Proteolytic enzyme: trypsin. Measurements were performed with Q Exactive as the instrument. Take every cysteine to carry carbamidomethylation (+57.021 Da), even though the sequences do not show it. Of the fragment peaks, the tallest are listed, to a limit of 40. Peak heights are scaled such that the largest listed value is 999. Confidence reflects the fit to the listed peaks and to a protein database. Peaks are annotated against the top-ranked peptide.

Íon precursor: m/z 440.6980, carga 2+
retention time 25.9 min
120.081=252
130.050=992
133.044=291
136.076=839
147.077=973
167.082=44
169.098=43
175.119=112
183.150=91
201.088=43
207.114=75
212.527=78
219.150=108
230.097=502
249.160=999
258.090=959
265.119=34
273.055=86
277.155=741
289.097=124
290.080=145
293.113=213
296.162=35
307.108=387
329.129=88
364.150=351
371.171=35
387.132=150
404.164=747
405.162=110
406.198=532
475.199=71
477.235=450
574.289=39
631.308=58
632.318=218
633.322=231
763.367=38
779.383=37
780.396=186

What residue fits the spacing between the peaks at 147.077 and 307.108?
The interval measures 160.031 and matches cysteine (C) with carbamidomethylation, residue mass 160.031.

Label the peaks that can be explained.
130.05 (y1-NH3) | 133.04 (C(cam) immonium) | 136.08 (Y immonium) | 147.08 (y1) | 169.10 (AP internal) | 201.09 (EA internal) | 230.10 (PC-CO internal) | 249.16 (a2) | 258.09 (PC internal) | 265.12 (YE-CO internal) | 277.16 (b2) | 289.10 (y2-H2O) | 290.08 (y2-NH3) | 293.11 (YE internal) | 307.11 (y2) | 329.13 (APC internal) | 364.15 (YEA internal) | 387.13 (y3-NH3) | 404.16 (y3) | 406.20 (b3) | 475.20 (y4) | 477.24 (b4) | 574.29 (b5)

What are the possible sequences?
* IYEAPCQ (confidence 99%)

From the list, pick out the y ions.
y1, y2, y3 and y4.

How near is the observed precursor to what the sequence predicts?
Calculation gives m/z 440.6971, hence an error of +2.0 ppm.

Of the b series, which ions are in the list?
b2, b3, b4 and b5.

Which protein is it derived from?
Lipoprotein, hypothetical (BruAb1_1740, Q57BC6), residues 88 to 94.